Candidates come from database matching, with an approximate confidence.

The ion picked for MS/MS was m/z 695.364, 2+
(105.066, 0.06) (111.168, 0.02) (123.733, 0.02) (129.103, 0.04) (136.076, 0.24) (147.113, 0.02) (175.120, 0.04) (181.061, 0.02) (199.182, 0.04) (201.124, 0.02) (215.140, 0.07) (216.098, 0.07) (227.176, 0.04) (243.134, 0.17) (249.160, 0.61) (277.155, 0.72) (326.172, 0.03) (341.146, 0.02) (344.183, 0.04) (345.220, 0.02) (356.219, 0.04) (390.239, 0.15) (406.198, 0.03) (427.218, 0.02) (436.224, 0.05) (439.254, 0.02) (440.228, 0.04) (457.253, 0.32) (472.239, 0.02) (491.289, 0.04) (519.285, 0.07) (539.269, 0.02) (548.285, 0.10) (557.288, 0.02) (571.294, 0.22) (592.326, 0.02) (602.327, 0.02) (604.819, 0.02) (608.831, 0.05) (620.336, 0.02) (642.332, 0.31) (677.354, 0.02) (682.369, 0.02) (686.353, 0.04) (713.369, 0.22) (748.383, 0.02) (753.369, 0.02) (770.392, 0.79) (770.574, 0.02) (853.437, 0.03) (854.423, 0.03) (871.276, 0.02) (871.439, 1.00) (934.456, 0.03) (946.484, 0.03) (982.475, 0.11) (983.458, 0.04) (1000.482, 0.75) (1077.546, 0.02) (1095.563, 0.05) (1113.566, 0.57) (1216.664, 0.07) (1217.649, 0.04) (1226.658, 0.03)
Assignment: YLLETGAANPNAR
Probability: 0.99
Modified residues: none | Molecular formula: C60H96N18O20 | Intensity explained: 90% | Taxon: Cellulophaga lytica | Observed mass: 1388.713 Da
Annotated peaks:
y1: 175.120
y4: 457.253
y5: 571.294
y6: 642.332
y7: 713.369
y8: 770.392
y9: 871.439
y9++: 436.224
y10: 1000.482
y11: 1113.566
y11++: 557.288
y12: 1226.658
b2: 277.155
b3: 390.239
b4: 519.285
b5: 620.336
b6: 677.354
b7: 748.383
y4-NH3: 440.228
y8-NH3: 753.369
y9-H2O: 853.437
y9-H2O++: 427.218
y10-H2O: 982.475
y10-NH3: 983.458
y11-H2O: 1095.563
y11-H2O++: 548.285
y12-H2O++: 604.819
a2: 249.160
a4: 491.289
precursor-H2O++: 686.353
internal LL-CO: 199.182
internal LE-CO: 215.140
internal LL: 227.176
internal LE: 243.134
internal LET-H2O: 326.172
internal LET: 344.183
internal LLE: 356.219
imm. Y: 136.076

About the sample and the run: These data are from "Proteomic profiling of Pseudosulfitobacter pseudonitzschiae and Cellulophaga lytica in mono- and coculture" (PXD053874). Species in the dataset: Cellulophaga lytica and Pseudosulfitobacter pseudonitzschiae. Conditions of this sample: material: cells from agar colonies; medium: RMAR agar (1.2% agar). Cleavage enzyme: trypsin. Mass spectrometer: Orbitrap Exploris 480. Fragmentation method: HCD.